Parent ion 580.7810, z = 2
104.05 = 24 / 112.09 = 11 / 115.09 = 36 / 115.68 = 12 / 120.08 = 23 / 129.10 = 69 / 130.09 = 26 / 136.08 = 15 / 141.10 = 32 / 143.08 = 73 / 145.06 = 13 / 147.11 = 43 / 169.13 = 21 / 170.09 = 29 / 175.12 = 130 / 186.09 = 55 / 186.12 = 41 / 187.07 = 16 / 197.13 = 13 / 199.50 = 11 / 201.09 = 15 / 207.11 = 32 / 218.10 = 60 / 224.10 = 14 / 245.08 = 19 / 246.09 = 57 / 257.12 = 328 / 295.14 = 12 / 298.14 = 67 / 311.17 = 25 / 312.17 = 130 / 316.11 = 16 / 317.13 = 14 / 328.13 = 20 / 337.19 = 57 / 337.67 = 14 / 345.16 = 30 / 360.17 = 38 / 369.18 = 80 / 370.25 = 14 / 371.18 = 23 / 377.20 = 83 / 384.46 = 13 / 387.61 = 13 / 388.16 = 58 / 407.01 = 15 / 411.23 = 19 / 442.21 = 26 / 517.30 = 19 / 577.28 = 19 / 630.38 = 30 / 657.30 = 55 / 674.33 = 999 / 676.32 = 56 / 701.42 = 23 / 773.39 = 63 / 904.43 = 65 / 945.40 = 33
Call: AANMVPAEAMR
ID confidence: 99%
Competing matches: -
Modifications: none; Elemental formula: C47H81N15O15S2; Cleavages seen: 7 of 10; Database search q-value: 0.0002; Order not fixed by the main ion series: A7-E8, A9-M10
Identified fragments:
674.33 → y6
257.12 → b3
175.12 → y1
377.20 → y3
369.18 → internal PAEA
143.08 → b2
298.14 → internal PAE
773.39 → y7
218.10 → internal NM-CO
388.16 → b4
246.09 → internal NM
186.09 → internal AN
657.30 → y6-NH3
360.17 → y3-NH3
115.09 → a2
345.16 → internal NMV
442.21 → internal NMVP
104.05 → Imm-M
169.13 → internal VP-CO
577.28 → y5
201.09 → internal AE
317.13 → internal ANM
337.67 → y6++
197.13 → internal VP
112.09 → Imm-R-NH3

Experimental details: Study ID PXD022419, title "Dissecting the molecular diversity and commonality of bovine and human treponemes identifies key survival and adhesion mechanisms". Digestion: trypsin. These spectra were measured on Q Exactive.